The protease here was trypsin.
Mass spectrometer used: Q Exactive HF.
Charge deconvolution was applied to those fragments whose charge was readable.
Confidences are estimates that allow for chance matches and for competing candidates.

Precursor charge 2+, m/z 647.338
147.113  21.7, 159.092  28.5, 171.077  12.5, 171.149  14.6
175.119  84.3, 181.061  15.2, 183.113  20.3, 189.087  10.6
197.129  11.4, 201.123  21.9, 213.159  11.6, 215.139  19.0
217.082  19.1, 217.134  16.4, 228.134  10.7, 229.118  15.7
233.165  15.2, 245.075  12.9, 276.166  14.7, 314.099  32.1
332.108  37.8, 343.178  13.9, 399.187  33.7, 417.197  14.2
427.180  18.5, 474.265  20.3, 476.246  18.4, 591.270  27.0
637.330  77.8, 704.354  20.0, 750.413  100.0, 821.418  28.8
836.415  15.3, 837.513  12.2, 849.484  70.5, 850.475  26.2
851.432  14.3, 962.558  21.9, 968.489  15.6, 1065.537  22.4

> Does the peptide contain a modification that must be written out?
Modifications to report: none.

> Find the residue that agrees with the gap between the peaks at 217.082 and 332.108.
The step is 115.026; aspartate (D) has residue mass 115.027 and matches it.

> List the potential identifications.
* ESDIVLYALDR, 99%

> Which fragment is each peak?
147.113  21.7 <n/a>, 159.092  28.5 <n/a>, 171.077  12.5 <n/a>, 171.149  14.6 <n/a>
175.119  84.3 <y1>, 181.061  15.2 <n/a>, 183.113  20.3 <n/a>, 189.087  10.6 <a2>
197.129  11.4 <n/a>, 201.123  21.9 <internal-DI-CO>, 213.159  11.6 <internal-IV>, 215.139  19.0 <n/a>
217.082  19.1 <b2>, 217.134  16.4 <n/a>, 228.134  10.7 <n/a>, 229.118  15.7 <internal-DI>
233.165  15.2 <n/a>, 245.075  12.9 <n/a>, 276.166  14.7 <n/a>, 314.099  32.1 <b3-H2O>
332.108  37.8 <b3>, 343.178  13.9 <n/a>, 399.187  33.7 <n/a>, 417.197  14.2 <n/a>
427.180  18.5 <b4-H2O>, 474.265  20.3 <y4>, 476.246  18.4 <n/a>, 591.270  27.0 <n/a>
637.330  77.8 <y5>, 704.354  20.0 <n/a>, 750.413  100.0 <y6>, 821.418  28.8 <n/a>
836.415  15.3 <n/a>, 837.513  12.2 <n/a>, 849.484  70.5 <y7>, 850.475  26.2 <n/a>
851.432  14.3 <n/a>, 962.558  21.9 <y8>, 968.489  15.6 <n/a>, 1065.537  22.4 <n/a>

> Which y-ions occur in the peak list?
y1, y4, y5, y6, y7 and y8.